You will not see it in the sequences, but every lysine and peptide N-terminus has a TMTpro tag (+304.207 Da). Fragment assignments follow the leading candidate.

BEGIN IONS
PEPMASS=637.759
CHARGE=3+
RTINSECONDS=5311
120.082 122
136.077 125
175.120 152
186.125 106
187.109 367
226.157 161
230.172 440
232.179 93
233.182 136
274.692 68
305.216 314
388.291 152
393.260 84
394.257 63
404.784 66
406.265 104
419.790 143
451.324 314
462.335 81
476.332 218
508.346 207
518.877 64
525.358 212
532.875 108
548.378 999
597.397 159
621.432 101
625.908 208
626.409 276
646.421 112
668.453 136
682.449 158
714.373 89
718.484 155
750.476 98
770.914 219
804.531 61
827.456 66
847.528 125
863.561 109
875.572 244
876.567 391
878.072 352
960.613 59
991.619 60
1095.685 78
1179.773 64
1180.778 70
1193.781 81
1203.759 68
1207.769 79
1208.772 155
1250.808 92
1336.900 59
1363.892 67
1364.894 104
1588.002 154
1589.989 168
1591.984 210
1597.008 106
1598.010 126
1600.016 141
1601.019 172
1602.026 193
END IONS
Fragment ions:
- y_1 +K, 451.324
- y_2 +P, 548.378
- y_2(2+), 274.692
- y_4 +GL, 718.484
- y_5 +E, 847.528
- y_6 +I, 960.613
- b_1 +T, 406.265
- b_2(2+) +K, 419.790
- b_3(2+) +L, 476.332
- b_4(2+) +I, 532.875
- b_5 +E, 1193.781
- b_5(2+), 597.397
- b_6 +G, 1250.808
- b_6(2+), 625.908
- b_7 +L, 1363.892
- b_7(2+), 682.449
- intact tag, 305.216
- b_6(2+) M+1, 626.409
- b_7 M+1, 1364.894
Peptide: TKLIEGLPK, probability 0.99
Mods: only the fixed ones; Calculated monoisotopic mass: 1910.2386 Da; Matched intensity: 37%; Bond coverage: 8 of 8

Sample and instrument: The sample is from Mus musculus. Sample conditions: run type: fraction series; material: neocortex; fraction: basic pH fraction 30. Proteolytic enzyme: trypsin. Peptides were fragmented with HCD and the spectra were recorded on Orbitrap Exploris 480.